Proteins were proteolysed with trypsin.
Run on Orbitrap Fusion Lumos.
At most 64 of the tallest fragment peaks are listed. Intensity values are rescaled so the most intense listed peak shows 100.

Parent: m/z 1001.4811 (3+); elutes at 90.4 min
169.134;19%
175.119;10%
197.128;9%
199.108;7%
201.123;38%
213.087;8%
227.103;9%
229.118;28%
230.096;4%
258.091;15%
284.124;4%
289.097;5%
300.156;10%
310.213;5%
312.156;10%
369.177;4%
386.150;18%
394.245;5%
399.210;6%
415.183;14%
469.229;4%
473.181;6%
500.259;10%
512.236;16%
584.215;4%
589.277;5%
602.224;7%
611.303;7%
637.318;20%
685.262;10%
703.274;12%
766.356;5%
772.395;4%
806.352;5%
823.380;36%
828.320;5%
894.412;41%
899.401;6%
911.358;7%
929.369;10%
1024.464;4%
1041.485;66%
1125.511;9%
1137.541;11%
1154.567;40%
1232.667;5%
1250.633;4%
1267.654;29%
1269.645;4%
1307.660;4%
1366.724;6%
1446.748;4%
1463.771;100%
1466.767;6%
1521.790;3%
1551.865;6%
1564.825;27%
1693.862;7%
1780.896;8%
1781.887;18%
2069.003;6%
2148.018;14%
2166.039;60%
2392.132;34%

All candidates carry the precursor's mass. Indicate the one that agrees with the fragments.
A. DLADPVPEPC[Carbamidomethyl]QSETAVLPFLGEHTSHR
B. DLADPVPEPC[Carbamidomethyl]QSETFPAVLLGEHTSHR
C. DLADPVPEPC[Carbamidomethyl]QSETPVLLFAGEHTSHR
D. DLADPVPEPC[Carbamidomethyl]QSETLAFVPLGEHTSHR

Best fit: C
How many b and y ions does each candidate match? 18 for A, 18 for B, 23 for C and 18 for D.

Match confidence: secure, 99%
Explained peaks: 169.134 -> PV-CO internal | 175.119 -> y1 | 197.128 -> PV internal | 199.108 -> TP internal | 201.123 -> a2 | 213.087 -> DP internal | 227.103 -> PE internal | 229.118 -> b2 | 230.096 -> PC[Carbamidomethyl]-CO internal | 258.091 -> PC[Carbamidomethyl] internal | 284.124 -> ADP internal | 289.097 -> C[Carbamidomethyl]Q internal | 300.156 -> b3 | 310.213 -> PVL internal | 312.156 -> DPV internal | 386.150 -> PC[Carbamidomethyl]Q internal | 399.210 -> y3 | 415.183 -> b4 | 473.181 -> PC[Carbamidomethyl]QS internal | 500.259 -> y4 | 512.236 -> b5 | 602.224 -> PC[Carbamidomethyl]QSE internal | 611.303 -> b6 | 637.318 -> y5 | 703.274 -> PC[Carbamidomethyl]QSET internal | 766.356 -> y6 | 806.352 -> y7-NH3 | 823.380 -> y7 | 894.412 -> y8 | 1024.464 -> y9-NH3 | 1041.485 -> y9 | 1137.541 -> y10-NH3 | 1154.567 -> y10 | 1250.633 -> y11-NH3 | 1267.654 -> y11 | 1366.724 -> y12 | 1446.748 -> y13-NH3 | 1463.771 -> y13 | 1564.825 -> y14 | 1693.862 -> y15 | 1780.896 -> y16 | 2069.003 -> y18 | 2148.018 -> y19-H2O | 2166.039 -> y19 | 2392.132 -> y21